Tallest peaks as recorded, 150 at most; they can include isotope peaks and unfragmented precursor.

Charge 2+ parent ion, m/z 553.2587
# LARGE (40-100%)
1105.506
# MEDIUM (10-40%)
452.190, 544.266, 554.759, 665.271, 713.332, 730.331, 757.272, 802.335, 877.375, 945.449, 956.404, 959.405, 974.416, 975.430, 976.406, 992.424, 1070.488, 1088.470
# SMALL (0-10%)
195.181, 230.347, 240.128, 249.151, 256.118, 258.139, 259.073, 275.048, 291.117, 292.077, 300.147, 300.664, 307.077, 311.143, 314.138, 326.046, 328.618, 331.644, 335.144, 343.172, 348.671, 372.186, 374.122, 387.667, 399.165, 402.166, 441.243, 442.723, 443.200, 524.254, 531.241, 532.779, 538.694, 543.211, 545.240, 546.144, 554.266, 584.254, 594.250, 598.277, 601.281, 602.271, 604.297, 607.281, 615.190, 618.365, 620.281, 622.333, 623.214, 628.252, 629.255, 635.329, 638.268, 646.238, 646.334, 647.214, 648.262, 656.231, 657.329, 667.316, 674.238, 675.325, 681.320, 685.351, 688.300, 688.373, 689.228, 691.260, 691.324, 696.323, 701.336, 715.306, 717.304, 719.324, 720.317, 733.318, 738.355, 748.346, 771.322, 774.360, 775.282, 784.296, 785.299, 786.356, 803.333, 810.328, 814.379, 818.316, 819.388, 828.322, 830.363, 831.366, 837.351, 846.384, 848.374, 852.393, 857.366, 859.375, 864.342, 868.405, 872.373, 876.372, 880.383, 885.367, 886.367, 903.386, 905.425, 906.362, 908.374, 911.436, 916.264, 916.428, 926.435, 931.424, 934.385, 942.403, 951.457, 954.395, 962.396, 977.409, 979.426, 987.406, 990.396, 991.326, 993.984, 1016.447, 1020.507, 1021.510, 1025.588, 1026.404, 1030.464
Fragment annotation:
441.243  y4
604.297  y5 +Y
719.324  y6 +D
848.374  y7 +E
258.139  b2 +KE
665.271  b5 +EDY
802.335  b6 +H
903.386  b7 +T
452.190  b7²⁺
974.416  b8 +A
701.336  y6-H2O
830.363  y7-H2O
959.405  y8-H2O
240.128  b2-H2O
648.262  b5-NH3
784.296  b6-H2O
885.367  b7-H2O
886.367  b7-NH3
443.200  b7-H2O²⁺
956.404  b8-H2O
544.266  precursor-H2O²⁺
1105.506  precursor
374.122  internal-EED
785.299  b6-H2O 13C
803.333  b6 13C
831.366  y7-H2O 13C
975.430  b8 13C
Proposed sequence: KEEDYHTAL
Assignment confidence: 0.99
Modifications: none; Chemical formula: C48H72N12O18; Error: -5.3 ppm; From protein: FYVE and coiled-coil domain-containing protein 1 (FYCO1, Q9BQS8); Protein positions: 329-337; Protein's organism: Homo sapiens; Precursor neutral mass: 1104.503 Da; Residues the ladder does not order: K1-E2

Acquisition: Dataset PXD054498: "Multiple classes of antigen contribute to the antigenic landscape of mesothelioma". organism=Homo sapiens. Sample details: material: pleural effusion cells; clinical group: epithelioid malignant pleural mesothelioma; extract: HLA class I peptides (W6/32 immunoprecipitation). The analysis was done without digesting the sample with a protease. The measurements were made on Bruker Daltonics timsTOF series.